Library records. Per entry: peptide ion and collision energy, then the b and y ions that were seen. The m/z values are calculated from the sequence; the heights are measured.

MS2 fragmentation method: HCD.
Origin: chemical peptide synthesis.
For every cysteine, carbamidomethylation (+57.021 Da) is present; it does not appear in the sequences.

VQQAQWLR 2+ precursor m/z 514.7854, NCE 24
(175.119) 7.0 [y(1)]
(228.134) 40.0 [b(2)]
(288.203) 6.0 [y(2)]
(356.193) 7.0 [b(3)]
(401.222) 2.0 [y(6)(2+)]
(427.230) 3.0 [b(4)]
(465.251) 13.0 [y(7)(2+)]
(474.282) 12.0 [y(3)]
(555.289) 1.0 [b(5)]
(602.341) 11.0 [y(4)]
(673.378) 29.0 [y(5)]
(741.368) 1.0 [b(6)]
(801.437) 100.0 [y(6)]
(854.452) 1.0 [b(7)]
(929.495) 3.0 [y(7)]

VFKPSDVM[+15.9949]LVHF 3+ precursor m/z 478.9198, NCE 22
(166.086) 47.3 [y(1)]
(247.144) 14.9 [b(2)]
(303.145) 17.6 [y(2)]
(331.670) 10.8 [y(5)(2+)]
(337.679) 6.8 [b(6)(2+)]
(375.239) 2.7 [b(3)]
(381.204) 17.6 [y(6)(2+)]
(387.213) 10.8 [b(7)(2+)]
(402.214) 9.5 [y(3)]
(460.731) 13.5 [b(8)(2+)]
(515.298) 29.7 [y(4)]
(517.273) 2.7 [b(9)(2+)]
(530.760) 23.0 [y(9)(2+)]
(594.808) 95.9 [y(10)(2+)]
(635.337) 5.4 [b(11)(2+)]
(662.333) 43.2 [y(5)]
(668.342) 100.0 [y(11)(2+)]
(674.351) 36.5 [b(6)]
(761.401) 4.1 [y(6)]
(773.419) 43.2 [b(7)]
(920.455) 4.1 [b(8)]
(963.460) 1.4 [y(8)]
(1033.539) 2.7 [b(9)]
(1060.513) 23.0 [y(9)]

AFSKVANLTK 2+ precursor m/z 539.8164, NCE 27
(147.113) 25.0 [y(1)]
(219.113) 34.0 [b(2)]
(248.160) 25.0 [y(2)]
(306.145) 12.0 [b(3)]
(359.698) 1.0 [b(7)(2+)]
(361.245) 6.0 [y(3)]
(387.248) 13.0 [y(7)(2+)]
(416.240) 7.0 [b(8)(2+)]
(430.764) 100.0 [y(8)(2+)]
(434.240) 6.0 [b(4)]
(466.764) 3.0 [b(9)(2+)]
(475.287) 12.0 [y(4)]
(504.298) 42.0 [y(9)(2+)]
(533.308) 18.0 [b(5)]
(546.325) 48.0 [y(5)]
(604.345) 7.0 [b(6)]
(645.393) 76.0 [y(6)]
(718.388) 11.0 [b(7)]
(773.488) 27.0 [y(7)]
(831.472) 16.0 [b(8)]
(860.520) 89.0 [y(8)]
(932.520) 10.0 [b(9)]
(1007.588) 2.0 [y(9)]

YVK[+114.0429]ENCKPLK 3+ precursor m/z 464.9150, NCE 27
(147.113) 12.0 [y(1)]
(260.197) 2.0 [y(2)]
(263.139) 13.0 [b(2)]
(323.191) 1.0 [y(5)(2+)]
(357.250) 16.0 [y(3)]
(380.213) 6.0 [y(6)(2+)]
(444.734) 5.0 [y(7)(2+)]
(485.345) 4.0 [y(4)]
(505.277) 3.0 [b(3)]
(565.803) 100.0 [y(8)(2+)]
(567.274) 1.0 [b(8)(2+)]
(615.337) 39.0 [y(9)(2+)]
(623.816) 3.0 [b(9)(2+)]
(645.375) 4.0 [y(5)]
(759.418) 8.0 [y(6)]
(888.461) 4.0 [y(7)]

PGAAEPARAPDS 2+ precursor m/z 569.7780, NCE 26
(106.050) 3.0 [y(1)]
(155.081) 20.0 [b(2)]
(226.119) 53.0 [b(3)]
(297.156) 24.0 [b(4)]
(318.130) 7.0 [y(3)]
(357.182) 3.0 [y(7)(2+)]
(389.167) 2.0 [y(4)]
(426.198) 59.0 [b(5)]
(459.743) 2.0 [b(10)(2+)]
(517.257) 32.0 [b(11)(2+)]
(521.252) 1.0 [y(11)(2+)]
(523.251) 2.0 [b(6)]
(545.268) 2.0 [y(5)]
(616.305) 2.0 [y(6)]
(713.358) 100.0 [y(7)]
(750.389) 3.0 [b(8)]
(821.426) 6.0 [b(9)]
(842.400) 22.0 [y(8)]
(913.437) 16.0 [y(9)]
(984.474) 9.0 [y(10)]
(1041.496) 16.0 [y(11)]

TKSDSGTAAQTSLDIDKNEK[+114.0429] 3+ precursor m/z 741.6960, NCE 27
(230.150) 36.0 [b(2)]
(261.156) 38.0 [y(1)]
(317.182) 5.0 [b(3)]
(374.185) 2.0 [y(5)(2+)]
(374.677) 6.0 [b(8)(2+)]
(390.198) 8.0 [y(2)]
(410.196) 12.0 [b(9)(2+)]
(430.727) 5.0 [y(6)(2+)]
(432.209) 8.0 [b(4)]
(474.225) 16.0 [b(10)(2+)]
(488.241) 8.0 [y(7)(2+)]
(504.241) 11.0 [y(3)]
(519.241) 2.0 [b(5)]
(524.749) 18.0 [b(11)(2+)]
(544.783) 12.0 [y(8)(2+)]
(568.265) 10.0 [b(12)(2+)]
(576.262) 3.0 [b(6)]
(588.299) 10.0 [y(9)(2+)]
(624.807) 5.0 [b(13)(2+)]
(632.336) 18.0 [y(4)]
(638.823) 11.0 [y(10)(2+)]
(677.310) 11.0 [b(7)]
(682.320) 31.0 [b(14)(2+)]
(702.852) 5.0 [y(11)(2+)]
(738.370) 4.0 [y(12)(2+)]
(738.862) 7.0 [b(15)(2+)]
(747.363) 63.0 [y(5)]
(748.347) 40.0 [b(8)]
(773.889) 5.0 [y(13)(2+)]
(796.376) 4.0 [b(16)(2+)]
(819.384) 33.0 [b(9)]
(824.413) 3.0 [y(14)(2+)]
(852.924) 5.0 [y(15)(2+)]
(860.447) 40.0 [y(6)]
(896.440) 8.0 [y(16)(2+)]
(917.445) 14.0 [b(18)(2+)]
(947.443) 29.0 [b(10)]
(953.953) 6.0 [y(17)(2+)]
(975.474) 100.0 [y(7)]
(981.966) 34.0 [b(19)(2+)]
(997.469) 49.0 [y(18)(2+)]
(1048.491) 13.0 [b(11)]
(1061.517) 2.0 [y(19)(2+)]
(1088.558) 36.0 [y(8)]
(1135.523) 17.0 [b(12)]
(1175.590) 32.0 [y(9)]
(1248.607) 4.0 [b(13)]
(1276.638) 21.0 [y(10)]
(1363.634) 11.0 [b(14)]
(1404.697) 2.0 [y(11)]
(1475.734) 3.0 [y(12)]
(1476.718) 3.0 [b(15)]

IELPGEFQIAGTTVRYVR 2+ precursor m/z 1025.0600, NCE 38
(175.119) 66.0 [y(1)]
(243.134) 100.0 [b(2)]
(356.218) 7.0 [b(3)]
(437.251) 16.0 [y(3)]
(705.896) 28.0 [y(12)(2+)]
(770.418) 4.0 [y(13)(2+)]
(798.928) 5.0 [y(14)(2+)]
(847.455) 91.0 [y(15)(2+)]
(903.997) 67.0 [y(16)(2+)]
(951.537) 5.0 [y(8)]
(968.518) 8.0 [y(17)(2+)]
(1022.574) 19.0 [y(9)]
(1135.658) 5.0 [y(10)]
(1263.717) 5.0 [y(11)]

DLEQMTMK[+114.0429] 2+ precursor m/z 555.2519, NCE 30
(229.118) 46.0 [b(2)]
(261.156) 100.0 [y(1)]
(358.161) 16.0 [b(3)]
(392.196) 60.0 [y(2)]
(486.219) 10.0 [b(4)]
(493.244) 33.0 [y(3)]
(617.260) 8.0 [b(5)]
(624.284) 20.0 [y(4)]
(718.308) 6.0 [b(6)]
(752.343) 6.0 [y(5)]
(881.386) 22.0 [y(6)]

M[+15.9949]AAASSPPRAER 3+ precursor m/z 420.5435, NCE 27
(175.119) 5.0 [y(1)]
(219.080) 15.0 [b(2)]
(290.117) 7.0 [b(3)]
(363.206) 10.0 [y(6)(2+)]
(375.199) 10.0 [y(3)]
(406.722) 14.0 [y(7)(2+)]
(450.238) 32.0 [y(8)(2+)]
(485.757) 64.0 [y(9)(2+)]
(521.275) 100.0 [y(10)(2+)]
(556.794) 34.0 [y(11)(2+)]